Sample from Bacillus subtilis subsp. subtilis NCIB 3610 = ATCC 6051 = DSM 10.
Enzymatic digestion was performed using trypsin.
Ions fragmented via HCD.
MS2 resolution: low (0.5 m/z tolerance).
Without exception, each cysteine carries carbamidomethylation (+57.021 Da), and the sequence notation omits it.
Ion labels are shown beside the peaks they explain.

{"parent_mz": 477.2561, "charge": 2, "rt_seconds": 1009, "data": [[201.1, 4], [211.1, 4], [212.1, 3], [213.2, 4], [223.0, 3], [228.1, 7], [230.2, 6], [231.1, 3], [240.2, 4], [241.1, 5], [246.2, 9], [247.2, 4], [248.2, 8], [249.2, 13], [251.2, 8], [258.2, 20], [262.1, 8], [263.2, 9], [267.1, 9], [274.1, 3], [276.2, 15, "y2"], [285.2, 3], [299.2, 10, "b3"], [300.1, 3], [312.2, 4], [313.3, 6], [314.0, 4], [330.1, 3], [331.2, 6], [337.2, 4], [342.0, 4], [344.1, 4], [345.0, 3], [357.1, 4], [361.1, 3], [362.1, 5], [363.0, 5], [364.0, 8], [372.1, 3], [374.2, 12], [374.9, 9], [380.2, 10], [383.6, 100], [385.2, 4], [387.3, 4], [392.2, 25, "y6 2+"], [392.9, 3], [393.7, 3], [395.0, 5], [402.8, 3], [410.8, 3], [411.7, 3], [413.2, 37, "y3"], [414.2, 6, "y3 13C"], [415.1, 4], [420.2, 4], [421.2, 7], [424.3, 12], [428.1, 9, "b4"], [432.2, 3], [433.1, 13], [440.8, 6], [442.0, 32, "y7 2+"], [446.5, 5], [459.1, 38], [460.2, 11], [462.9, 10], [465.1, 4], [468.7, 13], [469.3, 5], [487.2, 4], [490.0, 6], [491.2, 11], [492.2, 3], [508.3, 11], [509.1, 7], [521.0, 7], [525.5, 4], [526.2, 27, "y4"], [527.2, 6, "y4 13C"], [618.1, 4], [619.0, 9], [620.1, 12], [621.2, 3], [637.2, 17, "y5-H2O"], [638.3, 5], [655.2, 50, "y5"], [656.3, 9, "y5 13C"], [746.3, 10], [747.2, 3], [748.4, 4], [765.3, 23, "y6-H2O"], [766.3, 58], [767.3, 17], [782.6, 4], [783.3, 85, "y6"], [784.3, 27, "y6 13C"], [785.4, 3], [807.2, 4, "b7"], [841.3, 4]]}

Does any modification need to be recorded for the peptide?
Negative.

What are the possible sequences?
{"AVQELHEK": 0.99}